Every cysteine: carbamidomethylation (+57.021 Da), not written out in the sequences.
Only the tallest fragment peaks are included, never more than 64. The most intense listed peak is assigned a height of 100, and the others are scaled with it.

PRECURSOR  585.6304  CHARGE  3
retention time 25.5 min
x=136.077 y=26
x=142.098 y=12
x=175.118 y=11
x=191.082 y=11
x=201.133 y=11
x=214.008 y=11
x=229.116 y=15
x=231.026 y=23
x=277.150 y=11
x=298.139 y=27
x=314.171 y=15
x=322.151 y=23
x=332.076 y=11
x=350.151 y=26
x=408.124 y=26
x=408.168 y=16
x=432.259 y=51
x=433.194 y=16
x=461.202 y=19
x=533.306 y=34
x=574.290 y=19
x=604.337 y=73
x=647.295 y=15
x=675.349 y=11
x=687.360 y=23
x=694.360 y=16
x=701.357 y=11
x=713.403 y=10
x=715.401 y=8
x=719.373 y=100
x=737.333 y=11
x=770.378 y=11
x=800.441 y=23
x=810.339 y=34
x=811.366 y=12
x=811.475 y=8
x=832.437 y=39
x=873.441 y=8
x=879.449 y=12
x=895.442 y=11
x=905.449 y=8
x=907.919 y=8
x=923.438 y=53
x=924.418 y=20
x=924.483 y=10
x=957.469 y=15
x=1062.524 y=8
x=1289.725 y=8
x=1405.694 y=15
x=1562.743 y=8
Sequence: YWPAEYLIDATGTVR [99%]
Modified residues: none | Elemental formula: C82H119N19O24 | Matched intensity: 58% | Cleavages seen: 8 of 14 | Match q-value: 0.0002 | Observed mass: 1753.869 Da | Order not fixed by the main ion series: Y1-W2, P3-Y6, G12-V14
Fragment matches:
x=136.077 y=26 <Y immonium>
x=142.098 y=12 <none>
x=175.118 y=11 <y1>
x=191.082 y=11 <none>
x=201.133 y=11 <none>
x=214.008 y=11 <none>
x=229.116 y=15 <none>
x=231.026 y=23 <none>
x=277.150 y=11 <none>
x=298.139 y=27 <int. PAE>
x=314.171 y=15 <none>
x=322.151 y=23 <a2>
x=332.076 y=11 <none>
x=350.151 y=26 <b2>
x=408.124 y=26 <none>
x=408.168 y=16 <none>
x=432.259 y=51 <y4>
x=433.194 y=16 <none>
x=461.202 y=19 <int. PAEY>
x=533.306 y=34 <y5>
x=574.290 y=19 <int. PAEYL>
x=604.337 y=73 <y6>
x=647.295 y=15 <none>
x=675.349 y=11 <none>
x=687.360 y=23 <none>
x=694.360 y=16 <y13-H2O^2+>
x=701.357 y=11 <y7-H2O>
x=713.403 y=10 <none>
x=715.401 y=8 <none>
x=719.373 y=100 <y7>
x=737.333 y=11 <none>
x=770.378 y=11 <none>
x=800.441 y=23 <none>
x=810.339 y=34 <b6>
x=811.366 y=12 <none>
x=811.475 y=8 <none>
x=832.437 y=39 <y8>
x=873.441 y=8 <none>
x=879.449 y=12 <none>
x=895.442 y=11 <a7>
x=905.449 y=8 <none>
x=907.919 y=8 <none>
x=923.438 y=53 <b7>
x=924.418 y=20 <none>
x=924.483 y=10 <none>
x=957.469 y=15 <none>
x=1062.524 y=8 <none>
x=1289.725 y=8 <none>
x=1405.694 y=15 <none>
x=1562.743 y=8 <b14-H2O>

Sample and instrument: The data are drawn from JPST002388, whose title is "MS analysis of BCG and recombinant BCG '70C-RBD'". Sample details: organism: Mycobacterium bovis BCG; medium: Sauton medium; extract: SDS-PAGE gel band, in-gel trypsin digest. Cleavage enzyme: trypsin. Spectra were acquired on TripleTOF 5600.